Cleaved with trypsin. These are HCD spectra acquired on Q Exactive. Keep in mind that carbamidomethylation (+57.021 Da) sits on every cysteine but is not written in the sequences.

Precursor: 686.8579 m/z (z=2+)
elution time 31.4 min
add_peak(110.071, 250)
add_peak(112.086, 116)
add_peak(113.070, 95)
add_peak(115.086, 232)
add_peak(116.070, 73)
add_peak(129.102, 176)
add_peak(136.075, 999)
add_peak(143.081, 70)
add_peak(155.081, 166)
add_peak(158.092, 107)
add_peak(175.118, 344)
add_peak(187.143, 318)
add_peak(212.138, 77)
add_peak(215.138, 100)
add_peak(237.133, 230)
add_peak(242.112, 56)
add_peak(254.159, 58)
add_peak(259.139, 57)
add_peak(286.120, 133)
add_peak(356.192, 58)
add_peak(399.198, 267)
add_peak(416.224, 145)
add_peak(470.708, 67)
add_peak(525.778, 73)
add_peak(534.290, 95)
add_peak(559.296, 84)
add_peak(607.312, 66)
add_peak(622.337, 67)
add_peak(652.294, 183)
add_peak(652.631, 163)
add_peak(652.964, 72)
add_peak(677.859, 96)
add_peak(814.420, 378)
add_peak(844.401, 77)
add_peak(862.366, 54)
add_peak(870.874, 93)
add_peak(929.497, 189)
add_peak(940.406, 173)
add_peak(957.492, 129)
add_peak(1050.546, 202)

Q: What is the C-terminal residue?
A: R, that is, arginine.

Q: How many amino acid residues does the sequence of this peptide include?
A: Number of residues: 13.

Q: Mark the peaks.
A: 175.118 [y1 +R], 416.224 [y4 +PGS], 814.420 [y8], 534.290 [y10++ +PR], 143.081 [b2 +AA], 559.296 [b5 +YPR], 957.492 [b9], 158.092 [y1-NH3], 399.198 [y4-NH3], 1050.546 [y10-NH3], 525.778 [y10-NH3++], 607.312 [y11-NH3++], 115.086 [a2], 929.497 [a9], 677.859 [prec-H2O++], 155.081 [int PG], 242.112 [int PGS], 254.159 [int PR], 286.120 [int PGM], 112.086 [immonium R-NH3], 136.075 [immonium Y]

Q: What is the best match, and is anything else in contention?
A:
  AAYPRPGMLPGSR (confidence 99%)

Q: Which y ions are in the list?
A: y1, y4, y8 and y10.

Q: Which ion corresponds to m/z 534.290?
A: The signal at m/z 534.290 corresponds to y10++, namely the last 10 residues (PRPGMLPGSR), charge 2+.

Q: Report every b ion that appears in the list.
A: b2, b5 and b9.